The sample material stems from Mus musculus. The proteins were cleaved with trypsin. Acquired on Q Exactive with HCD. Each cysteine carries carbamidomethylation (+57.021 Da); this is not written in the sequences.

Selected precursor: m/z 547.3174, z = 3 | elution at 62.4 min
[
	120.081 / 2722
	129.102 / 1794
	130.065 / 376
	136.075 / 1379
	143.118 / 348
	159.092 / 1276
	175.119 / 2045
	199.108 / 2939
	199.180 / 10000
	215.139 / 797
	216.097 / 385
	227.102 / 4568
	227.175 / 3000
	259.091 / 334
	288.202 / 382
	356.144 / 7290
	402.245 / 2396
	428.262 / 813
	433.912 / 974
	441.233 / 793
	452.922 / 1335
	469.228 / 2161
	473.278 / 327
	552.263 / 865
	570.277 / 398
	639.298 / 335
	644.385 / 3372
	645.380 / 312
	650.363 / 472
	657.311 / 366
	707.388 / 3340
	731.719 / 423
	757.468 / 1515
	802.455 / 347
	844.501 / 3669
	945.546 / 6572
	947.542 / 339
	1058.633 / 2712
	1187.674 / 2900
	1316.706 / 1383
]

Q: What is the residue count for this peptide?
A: Residues: 13.

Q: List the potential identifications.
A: ILPEEITSLK[+114.0429]NLR
P(correct): 99%
Other candidates: none close

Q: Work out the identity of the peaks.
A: 199.180 a2 | 356.144 int(PEE) | 945.546 y7 | 227.102 int(PE) | 844.501 y6 | 644.385 y4 | 707.388 y11^2 | 227.175 b2 | 199.108 int(PE-CO) | 1187.674 y9 | 1058.633 y8 | 402.245 y3 | 469.228 int(LPEE) | 175.119 y1 | 757.468 y5 | 1316.706 y10 | 215.139 int(IT) | 570.277 int(PEEIT) | 288.202 y2 | 657.311 int(PEEITS) | 259.091 int(EE) | 473.278 y7^2

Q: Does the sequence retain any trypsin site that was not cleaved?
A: No, none.

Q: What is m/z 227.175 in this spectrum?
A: At m/z 227.175: b2, corresponding to the first 2 residues (IL), charge 1+.

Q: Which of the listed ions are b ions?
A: b2.